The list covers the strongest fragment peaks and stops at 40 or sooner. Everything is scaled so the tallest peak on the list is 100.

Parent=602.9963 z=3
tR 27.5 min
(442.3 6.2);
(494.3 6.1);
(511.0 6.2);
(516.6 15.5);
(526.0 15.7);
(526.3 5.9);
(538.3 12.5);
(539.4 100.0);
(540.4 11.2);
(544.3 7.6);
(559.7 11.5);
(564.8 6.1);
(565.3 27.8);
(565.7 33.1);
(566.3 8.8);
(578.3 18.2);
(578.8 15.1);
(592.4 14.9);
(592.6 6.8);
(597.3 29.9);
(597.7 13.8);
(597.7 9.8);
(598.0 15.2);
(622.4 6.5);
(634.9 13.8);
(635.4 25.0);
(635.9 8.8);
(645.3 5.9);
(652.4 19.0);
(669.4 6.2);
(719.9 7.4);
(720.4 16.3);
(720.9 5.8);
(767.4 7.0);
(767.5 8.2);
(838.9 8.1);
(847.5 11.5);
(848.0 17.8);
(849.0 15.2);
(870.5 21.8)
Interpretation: IPNNVKTAVCDIPPRGL, low or LPNNVKTAVCDIPPRGL, low
Matched peaks under the best match: 442.3 [y4], 538.3 [b5], 539.4 [y5], 540.4 [y5 isotope], 565.7 [y16³⁺], 578.3 [b11²⁺], 597.3 [p-H2O³⁺], 634.9 [b12²⁺], 652.4 [y6], 767.5 [y7 or b7], 847.5 [y16²⁺], 870.5 [y8]

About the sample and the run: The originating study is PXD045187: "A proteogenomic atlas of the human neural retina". The material is from Homo sapiens. Experimental condition: material: neural retina; clinical group: healthy (no visual impairment). Digestion protease: chymotrypsin. The experiment used timsTOF Pro 2 as its mass spectrometer. Fragment masses are of low resolution, good to about 0.5 m/z.